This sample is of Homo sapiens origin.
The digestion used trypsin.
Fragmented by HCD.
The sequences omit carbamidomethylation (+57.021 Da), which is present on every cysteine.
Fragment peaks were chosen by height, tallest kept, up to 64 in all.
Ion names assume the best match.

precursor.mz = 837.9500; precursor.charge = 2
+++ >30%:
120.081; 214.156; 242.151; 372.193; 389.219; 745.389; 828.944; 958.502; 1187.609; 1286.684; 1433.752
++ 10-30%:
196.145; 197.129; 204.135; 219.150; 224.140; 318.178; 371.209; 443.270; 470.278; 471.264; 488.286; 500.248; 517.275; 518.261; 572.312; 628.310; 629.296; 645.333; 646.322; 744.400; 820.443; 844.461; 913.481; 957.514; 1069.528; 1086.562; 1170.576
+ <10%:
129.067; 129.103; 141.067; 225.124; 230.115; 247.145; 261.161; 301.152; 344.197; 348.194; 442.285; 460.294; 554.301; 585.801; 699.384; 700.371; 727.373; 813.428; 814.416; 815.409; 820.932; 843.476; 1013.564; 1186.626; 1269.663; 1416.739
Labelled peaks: 1187.609 -> y11, 389.219 -> b3, 214.156 -> a2, 242.151 -> b2, 828.944 -> precursor-18^2+, 372.193 -> b3-17, 745.389 -> y7, 1433.752 -> y13, 120.081 -> Imm-F, 958.502 -> y9, 1286.684 -> b11, 1086.562 -> y10, 646.322 -> y6, 318.178 -> y3, 371.209 -> b3-18, 224.140 -> b2-18, 629.296 -> y6-17, 204.135 -> y2, 844.461 -> y8, 471.264 -> b4-17, 518.261 -> y5, 1069.528 -> y10-17, 219.150 -> internal FV-28, 1170.576 -> y11-17, 470.278 -> b4-18, 572.312 -> b5-17, 913.481 -> b8-17, 488.286 -> b4, 225.124 -> b2-17, 301.152 -> y3-17, 230.115 -> internal TQ, 813.428 -> b7-18, 814.416 -> b7-17, 247.145 -> internal FV, 1416.739 -> y13-17, 129.103 -> y1-18, 1269.663 -> b11-17, 585.801 -> y11-17^2+, 261.161 -> internal LF, 460.294 -> a4, 699.384 -> b6-18, 700.371 -> b6-17, 348.194 -> internal FVT
Suggested sequence: QLFVTQNVVQQ(deam)ANGK - 45% / QLFVTQNVVQQAN(deam)GK - 45% / QLFVTQNVVQ(deam)QANGK - 10%
Organism: Homo sapiens
Precursor neutral mass: 1673.885 Da